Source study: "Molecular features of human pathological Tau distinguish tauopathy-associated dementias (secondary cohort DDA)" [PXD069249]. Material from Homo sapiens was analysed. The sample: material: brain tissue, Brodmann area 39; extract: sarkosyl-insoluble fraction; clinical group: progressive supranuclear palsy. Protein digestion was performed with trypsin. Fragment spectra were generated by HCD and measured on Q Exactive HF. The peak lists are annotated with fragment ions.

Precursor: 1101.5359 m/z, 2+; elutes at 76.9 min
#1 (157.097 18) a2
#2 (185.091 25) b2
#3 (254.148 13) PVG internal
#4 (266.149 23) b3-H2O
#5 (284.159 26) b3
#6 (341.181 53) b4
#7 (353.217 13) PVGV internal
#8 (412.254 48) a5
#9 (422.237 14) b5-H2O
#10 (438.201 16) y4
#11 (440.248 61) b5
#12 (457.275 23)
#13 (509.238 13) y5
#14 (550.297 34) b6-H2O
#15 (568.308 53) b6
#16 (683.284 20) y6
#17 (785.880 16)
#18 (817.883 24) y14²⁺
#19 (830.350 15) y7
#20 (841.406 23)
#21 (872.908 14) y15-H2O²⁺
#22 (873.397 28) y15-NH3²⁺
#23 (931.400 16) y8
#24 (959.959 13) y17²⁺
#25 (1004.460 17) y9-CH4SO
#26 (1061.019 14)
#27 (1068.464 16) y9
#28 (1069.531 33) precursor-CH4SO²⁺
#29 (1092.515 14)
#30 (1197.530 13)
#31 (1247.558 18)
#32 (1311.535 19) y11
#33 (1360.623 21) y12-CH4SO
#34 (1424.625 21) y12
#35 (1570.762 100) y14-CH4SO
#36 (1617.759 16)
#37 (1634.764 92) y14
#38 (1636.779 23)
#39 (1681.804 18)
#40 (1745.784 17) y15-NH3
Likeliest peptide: SPVGVQPILNEHTFC(pam)AGM(ox)SK - 0.90
PTMs: propionamide on C15 and oxidation on M18 | Molecular formula: C95H152N26O30S2 | Monoisotopic mass: 2201.0609 Da | Precursor error: -1.7 ppm | Matched intensity: 83% | Bonds covered: 13 of 19 | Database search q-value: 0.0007 | Source protein: Haptoglobin (HP, P00738) | Species: Homo sapiens | Stretches of unproven order: S1-P2, P7-I8, N10-E11, G17-K20